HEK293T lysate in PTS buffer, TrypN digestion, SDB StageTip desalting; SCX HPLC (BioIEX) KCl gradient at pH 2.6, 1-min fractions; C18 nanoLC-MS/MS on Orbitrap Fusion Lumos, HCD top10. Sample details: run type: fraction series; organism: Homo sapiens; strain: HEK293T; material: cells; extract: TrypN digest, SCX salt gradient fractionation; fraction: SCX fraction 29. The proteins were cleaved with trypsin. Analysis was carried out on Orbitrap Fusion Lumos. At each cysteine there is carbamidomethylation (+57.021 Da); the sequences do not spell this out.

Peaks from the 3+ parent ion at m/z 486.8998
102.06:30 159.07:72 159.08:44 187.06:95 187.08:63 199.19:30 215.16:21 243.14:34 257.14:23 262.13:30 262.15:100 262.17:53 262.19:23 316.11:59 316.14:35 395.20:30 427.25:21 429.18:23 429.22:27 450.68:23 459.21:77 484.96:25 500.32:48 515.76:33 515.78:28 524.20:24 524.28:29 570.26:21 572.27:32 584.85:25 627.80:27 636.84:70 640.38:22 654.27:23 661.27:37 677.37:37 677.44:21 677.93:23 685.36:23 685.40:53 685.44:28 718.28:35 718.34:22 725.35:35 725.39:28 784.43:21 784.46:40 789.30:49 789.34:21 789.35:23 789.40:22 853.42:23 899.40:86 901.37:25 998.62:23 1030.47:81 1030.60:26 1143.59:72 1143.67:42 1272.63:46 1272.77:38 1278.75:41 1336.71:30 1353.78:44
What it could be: {"DAELIQAGHM(ox)DSR": "99%"}
PTMs: oxidation on M10; Elemental formula: C58H95N19O23S; Monoisotopic mass: 1457.6569 Da; Precursor mass error: +14.2 ppm; Bonds covered: 9 of 12; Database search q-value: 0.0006; Precursor neutral mass: 1457.678 Da; Stretches of unproven order: D1-A2, M10-D11, S12-R13
Annotation: 102.06 = immonium E, 159.07 = a2, 187.06 = b2, 262.15 = y2, 316.11 = b3, 427.25 = int(AELI), 429.18 = b4, 450.68 = y8-17^2, 459.21 = y8^2, 524.20 = y4, 524.28 = b5-18, 572.27 = y10^2, 627.80 = y11-18^2, 661.27 = y5, 718.28 = y6, 789.34 = y7, 899.40 = y8-18, 1030.47 = y9, 1143.59 = y10, 1272.63 = y11